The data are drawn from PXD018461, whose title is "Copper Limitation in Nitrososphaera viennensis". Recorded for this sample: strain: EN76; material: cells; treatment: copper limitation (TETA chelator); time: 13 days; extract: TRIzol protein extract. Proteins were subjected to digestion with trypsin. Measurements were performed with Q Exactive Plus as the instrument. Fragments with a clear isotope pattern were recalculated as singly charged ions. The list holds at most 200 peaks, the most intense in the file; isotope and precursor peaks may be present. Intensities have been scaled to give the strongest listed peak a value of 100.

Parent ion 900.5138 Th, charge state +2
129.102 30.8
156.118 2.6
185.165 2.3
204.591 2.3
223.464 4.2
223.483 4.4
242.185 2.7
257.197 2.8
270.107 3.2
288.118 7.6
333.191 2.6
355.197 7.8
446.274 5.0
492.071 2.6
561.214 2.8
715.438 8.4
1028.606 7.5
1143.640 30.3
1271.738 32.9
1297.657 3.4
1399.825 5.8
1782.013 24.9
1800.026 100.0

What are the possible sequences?
EGTIKKDDVVVGILTGR (high)

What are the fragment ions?
y3 = 333.19; y4 = 446.27; y7 = 715.44; y10 = 1028.61; y11 = 1143.64; y12 = 1271.74; y13 = 1399.83; b3 = 288.12; b3-H2O = 270.11; parent = 1800.03

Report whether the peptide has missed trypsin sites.
The sequence shows 2: after K5 and K6.

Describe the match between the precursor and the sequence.
The deviation from the calculated m/z of 900.5149 is -1.2 ppm.

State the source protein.
Threonine synthase (thrC1, A0A060HD60), residues 409 to 425.

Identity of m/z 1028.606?
m/z 1028.606 is due to y10, that is, the last 10 residues (DVVVGILTGR), charge 1+.